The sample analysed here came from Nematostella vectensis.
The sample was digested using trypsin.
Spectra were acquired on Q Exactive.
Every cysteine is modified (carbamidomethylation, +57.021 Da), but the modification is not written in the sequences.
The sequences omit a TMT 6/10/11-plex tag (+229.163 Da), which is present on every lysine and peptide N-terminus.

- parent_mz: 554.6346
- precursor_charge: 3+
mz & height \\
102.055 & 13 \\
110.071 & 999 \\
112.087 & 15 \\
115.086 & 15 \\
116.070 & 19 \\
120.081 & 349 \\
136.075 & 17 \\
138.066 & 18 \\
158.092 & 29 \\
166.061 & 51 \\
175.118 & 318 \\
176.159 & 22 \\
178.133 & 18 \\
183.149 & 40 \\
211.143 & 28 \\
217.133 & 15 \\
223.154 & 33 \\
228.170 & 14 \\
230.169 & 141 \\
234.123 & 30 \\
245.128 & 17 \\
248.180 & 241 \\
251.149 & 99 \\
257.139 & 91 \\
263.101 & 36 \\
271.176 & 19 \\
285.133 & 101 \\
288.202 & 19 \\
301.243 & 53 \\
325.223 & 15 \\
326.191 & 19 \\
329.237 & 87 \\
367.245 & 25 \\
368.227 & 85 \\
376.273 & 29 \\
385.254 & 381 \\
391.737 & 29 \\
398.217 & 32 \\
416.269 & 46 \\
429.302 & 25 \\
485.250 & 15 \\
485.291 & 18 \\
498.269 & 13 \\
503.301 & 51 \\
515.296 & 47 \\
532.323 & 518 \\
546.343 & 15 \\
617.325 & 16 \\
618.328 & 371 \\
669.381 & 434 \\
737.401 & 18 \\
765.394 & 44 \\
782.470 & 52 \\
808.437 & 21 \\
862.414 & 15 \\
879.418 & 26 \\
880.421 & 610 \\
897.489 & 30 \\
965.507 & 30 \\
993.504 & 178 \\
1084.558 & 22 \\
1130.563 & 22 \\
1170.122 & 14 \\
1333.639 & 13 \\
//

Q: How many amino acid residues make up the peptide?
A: 12 residues.

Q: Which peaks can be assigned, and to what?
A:
175.12	y1
288.20	y2
385.25	y3
532.32	y4
669.38	y5
782.47	y6
391.74	y6++
897.49	y7
1333.64	y11
329.24	b1
416.27	b2
503.30	b3
618.33	b4
765.39	b5
880.42	b6
993.50	b7
1130.56	b8
158.09	y1-NH3
271.18	y2-NH3
367.25	y3-H2O
368.23	y3-NH3
515.30	y4-NH3
485.29	b3-H2O
862.41	b6-H2O
301.24	a1
737.40	a5
965.51	a7
183.15	int(PL-CO)
211.14	int(PL)
217.13	int(FP-CO)
223.15	int(LH-CO)
245.13	int(FP)
251.15	int(LH)
257.14	int(HF-CO)
263.10	int(DF)
285.13	int(HF)
398.22	int(LHF)
110.07	immonium H
112.09	immonium R-NH3
120.08	immonium F
230.17	whole tag

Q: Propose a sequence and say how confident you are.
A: VSSDFDLHFPLR - confident, 99%